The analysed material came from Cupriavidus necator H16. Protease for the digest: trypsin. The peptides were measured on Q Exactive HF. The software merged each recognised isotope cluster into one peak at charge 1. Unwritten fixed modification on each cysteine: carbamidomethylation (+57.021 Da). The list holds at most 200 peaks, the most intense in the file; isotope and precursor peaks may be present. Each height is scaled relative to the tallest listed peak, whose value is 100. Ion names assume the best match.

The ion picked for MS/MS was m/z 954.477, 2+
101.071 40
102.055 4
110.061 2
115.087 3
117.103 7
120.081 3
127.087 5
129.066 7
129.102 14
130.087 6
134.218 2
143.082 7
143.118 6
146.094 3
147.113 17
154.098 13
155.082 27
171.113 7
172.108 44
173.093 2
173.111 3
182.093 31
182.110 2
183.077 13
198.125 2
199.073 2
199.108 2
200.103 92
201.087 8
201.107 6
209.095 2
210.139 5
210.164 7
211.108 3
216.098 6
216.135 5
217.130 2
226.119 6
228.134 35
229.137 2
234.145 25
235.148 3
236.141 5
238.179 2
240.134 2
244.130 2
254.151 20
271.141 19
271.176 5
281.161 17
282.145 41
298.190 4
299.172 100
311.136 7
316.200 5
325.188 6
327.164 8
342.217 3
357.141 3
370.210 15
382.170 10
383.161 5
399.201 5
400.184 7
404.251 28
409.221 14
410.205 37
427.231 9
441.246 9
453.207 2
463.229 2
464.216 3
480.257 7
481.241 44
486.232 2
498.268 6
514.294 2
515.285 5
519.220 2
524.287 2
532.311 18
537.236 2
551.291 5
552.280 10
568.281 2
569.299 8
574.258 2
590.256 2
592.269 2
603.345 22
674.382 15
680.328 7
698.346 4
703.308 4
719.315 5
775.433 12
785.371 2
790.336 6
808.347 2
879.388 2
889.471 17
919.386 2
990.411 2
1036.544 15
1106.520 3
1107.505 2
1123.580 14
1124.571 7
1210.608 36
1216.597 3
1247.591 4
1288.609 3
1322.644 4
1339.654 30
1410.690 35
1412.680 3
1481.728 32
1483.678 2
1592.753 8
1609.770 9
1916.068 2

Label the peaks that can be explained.
  101.071 a1
  102.055 imm E
  115.087 AA-CO internal
  120.081 imm F
  129.102 y1-H2O
  130.087 y1-NH3
  143.082 AA internal
  143.118 AV-CO internal
  147.113 y1
  155.082 TA-H2O internal
  171.113 AV internal
  172.108 a2
  173.093 TA internal
  173.111 a2 isotope
  182.093 b2-H2O
  183.077 b2-NH3
  200.103 b2
  201.087 AE internal
  201.107 b2 isotope
  216.098 NT internal
  216.135 y2-H2O
  226.119 TAA-H2O internal
  228.134 VQ internal
  229.137 VQ internal isotope
  234.145 y2
  235.148 y2 isotope
  244.130 TAA internal
  271.141 QAA internal
  271.176 a3
  281.161 b3-H2O
  282.145 b3-NH3
  299.172 b3
  370.210 AVQA internal
  400.184 QAAE internal
  404.251 y4
  409.221 b4-H2O
  410.205 b4-NH3
  427.231 b4
  480.257 b5-H2O
  481.241 b5-NH3
  498.268 b5
  514.294 y5-H2O
  515.285 y5-NH3
  532.311 y5
  551.291 b6-H2O
  552.280 b6-NH3
  569.299 b6
  603.345 y6
  674.382 y7
  698.346 b7
  775.433 y8
  785.371 b8
  889.471 y9
  1036.544 y10
  1123.580 y11
  1210.608 y12
  1339.654 y13
  1410.690 y14
  1481.728 y15
  1592.753 y16-NH3
  1609.770 y16

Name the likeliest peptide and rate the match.
QAVQAAESSFNTAAQVASK (high, 99%)